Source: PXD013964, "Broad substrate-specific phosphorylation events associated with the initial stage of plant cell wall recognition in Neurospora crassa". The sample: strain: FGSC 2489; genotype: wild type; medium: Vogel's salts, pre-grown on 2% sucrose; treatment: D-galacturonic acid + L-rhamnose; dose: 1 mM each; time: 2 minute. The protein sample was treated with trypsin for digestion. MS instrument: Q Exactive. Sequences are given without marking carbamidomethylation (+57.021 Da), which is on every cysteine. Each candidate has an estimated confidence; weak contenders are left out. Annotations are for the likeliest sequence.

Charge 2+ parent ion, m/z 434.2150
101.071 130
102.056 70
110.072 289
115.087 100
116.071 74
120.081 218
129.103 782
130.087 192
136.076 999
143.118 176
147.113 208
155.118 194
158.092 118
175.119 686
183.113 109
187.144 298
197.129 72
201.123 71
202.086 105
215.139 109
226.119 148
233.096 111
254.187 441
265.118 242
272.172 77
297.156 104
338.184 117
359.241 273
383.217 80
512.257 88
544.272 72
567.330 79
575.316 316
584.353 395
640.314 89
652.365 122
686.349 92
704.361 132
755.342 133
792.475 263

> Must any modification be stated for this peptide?
Negative.

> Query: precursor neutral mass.
A neutral mass of 866.415 Da follows from (m/z − 1.00728) × 2.

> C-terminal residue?
Arginine, R.

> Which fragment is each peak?
immonium E at 102.056; immonium Y at 136.076; y1-NH3 at 158.092; y1 at 175.119; a2 at 265.118; y3 at 359.241; y5 at 575.316; y6-H2O at 686.349; y6 at 704.361

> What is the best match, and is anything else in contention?
YETDIAR
How sure: very strong, 98%
Alternatives: nothing close